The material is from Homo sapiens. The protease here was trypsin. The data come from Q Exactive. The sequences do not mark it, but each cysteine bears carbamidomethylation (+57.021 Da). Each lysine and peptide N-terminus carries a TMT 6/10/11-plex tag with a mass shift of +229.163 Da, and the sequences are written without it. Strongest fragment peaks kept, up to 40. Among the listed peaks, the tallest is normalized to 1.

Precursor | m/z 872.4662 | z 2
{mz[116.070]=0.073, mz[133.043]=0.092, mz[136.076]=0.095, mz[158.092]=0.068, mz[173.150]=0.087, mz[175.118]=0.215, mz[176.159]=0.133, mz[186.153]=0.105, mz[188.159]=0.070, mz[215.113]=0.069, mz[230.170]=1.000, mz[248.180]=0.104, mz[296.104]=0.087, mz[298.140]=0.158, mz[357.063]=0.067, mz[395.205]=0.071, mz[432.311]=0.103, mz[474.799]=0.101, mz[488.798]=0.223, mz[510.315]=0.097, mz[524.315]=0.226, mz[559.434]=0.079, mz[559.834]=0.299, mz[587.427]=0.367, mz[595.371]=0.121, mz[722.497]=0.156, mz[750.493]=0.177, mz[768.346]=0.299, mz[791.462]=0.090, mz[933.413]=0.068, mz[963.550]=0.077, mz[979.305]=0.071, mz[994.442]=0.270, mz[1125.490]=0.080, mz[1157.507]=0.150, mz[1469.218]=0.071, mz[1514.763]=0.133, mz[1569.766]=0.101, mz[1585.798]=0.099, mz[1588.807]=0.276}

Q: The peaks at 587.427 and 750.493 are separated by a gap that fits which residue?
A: The gap equals 163.066 and corresponds to tyrosine (Y), which has a residue mass of 163.063.

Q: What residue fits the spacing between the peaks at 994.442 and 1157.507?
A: The distance between the peaks is 163.065, which fits the residue mass of tyrosine (Y), 163.063.

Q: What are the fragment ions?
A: y1 +R = 175.118; y3 +YG = 395.205; y7 = 768.346; y9 +PE = 994.442; y10 +Y = 1157.507; b1 +K = 587.427; b2 +Y = 750.493; b5 2+ +PEA = 524.315; b6 2+ +A = 559.834; y1-NH3 = 158.092; y2-NH3 = 215.113; a1 = 559.434; a2 = 722.497; PEA internal = 298.140; imm(C(cam)) = 133.043; imm(Y) = 136.076; cleaved tag = 230.170

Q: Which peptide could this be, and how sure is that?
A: KYPEAAACYGR, very strong

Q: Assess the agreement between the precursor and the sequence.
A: The calculated m/z comes out at 872.4663, for an error of -0.1 ppm.

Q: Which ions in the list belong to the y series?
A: y1, y3, y7, y9 and y10.

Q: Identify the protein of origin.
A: E3 ubiquitin-protein ligase CHIP (STUB1, Q9UNE7), residues 41 to 51.

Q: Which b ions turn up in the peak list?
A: b1, b2, b5 and b6.